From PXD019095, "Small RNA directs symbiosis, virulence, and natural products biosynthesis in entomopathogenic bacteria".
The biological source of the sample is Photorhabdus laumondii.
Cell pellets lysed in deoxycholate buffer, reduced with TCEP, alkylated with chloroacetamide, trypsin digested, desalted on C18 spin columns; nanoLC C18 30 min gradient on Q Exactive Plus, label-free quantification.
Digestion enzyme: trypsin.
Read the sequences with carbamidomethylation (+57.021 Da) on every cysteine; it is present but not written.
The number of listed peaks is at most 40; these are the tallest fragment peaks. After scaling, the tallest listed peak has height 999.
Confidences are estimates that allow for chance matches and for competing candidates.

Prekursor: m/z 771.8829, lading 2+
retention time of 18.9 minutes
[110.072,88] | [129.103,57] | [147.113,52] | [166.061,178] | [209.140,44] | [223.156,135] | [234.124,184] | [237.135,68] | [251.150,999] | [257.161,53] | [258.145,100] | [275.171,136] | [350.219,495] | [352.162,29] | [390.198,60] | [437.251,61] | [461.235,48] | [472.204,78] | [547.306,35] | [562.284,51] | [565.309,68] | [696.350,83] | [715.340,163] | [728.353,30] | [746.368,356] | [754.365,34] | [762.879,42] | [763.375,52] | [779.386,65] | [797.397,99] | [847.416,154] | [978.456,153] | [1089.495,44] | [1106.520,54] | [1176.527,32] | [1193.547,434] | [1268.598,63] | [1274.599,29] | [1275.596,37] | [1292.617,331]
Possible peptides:
* LHVSQMTPSTADQK	confident
Chemical formula: C64H107N19O23S
Monoisotopic mass: 1541.7508 Da
Mass error: +0.3 ppm
Intensity explained: 91%
Bond coverage: 12 of 13
From protein: Aminopeptidase N (pepN, A0A6L9JHA6)
Species: Photorhabdus laumondii
Measured neutral mass: 1541.751 Da
Order not fixed by the main ion series: P8-S9
Annotated peaks:
[110.072,88] "imm. H" | [129.103,57] "y1-H2O+" | [147.113,52] "y1+" | [166.061,178] "none" | [209.140,44] "internal-HV-CO" | [223.156,135] "a2+" | [234.124,184] "none" | [237.135,68] "internal-HV" | [251.150,999] "b2+" | [257.161,53] "y2-H2O+" | [258.145,100] "y2-NH3+" | [275.171,136] "y2+" | [350.219,495] "b3+" | [352.162,29] "none" | [390.198,60] "y3+" | [437.251,61] "b4+" | [461.235,48] "y4+" | [472.204,78] "internal-PSTAD" | [547.306,35] "none" | [562.284,51] "y5+" | [565.309,68] "b5+" | [696.350,83] "b6+" | [715.340,163] "y13++" | [728.353,30] "y7-H2O+" | [746.368,356] "y7+" | [754.365,34] "none" | [762.879,42] "precursor-H2O++" | [763.375,52] "precursor-NH3++" | [779.386,65] "b7-H2O+" | [797.397,99] "b7+" | [847.416,154] "y8+" | [978.456,153] "y9+" | [1089.495,44] "y10-NH3+" | [1106.520,54] "y10+" | [1176.527,32] "y11-NH3+" | [1193.547,434] "y11+" | [1268.598,63] "b12+" | [1274.599,29] "y12-H2O+" | [1275.596,37] "y12-NH3+" | [1292.617,331] "y12+"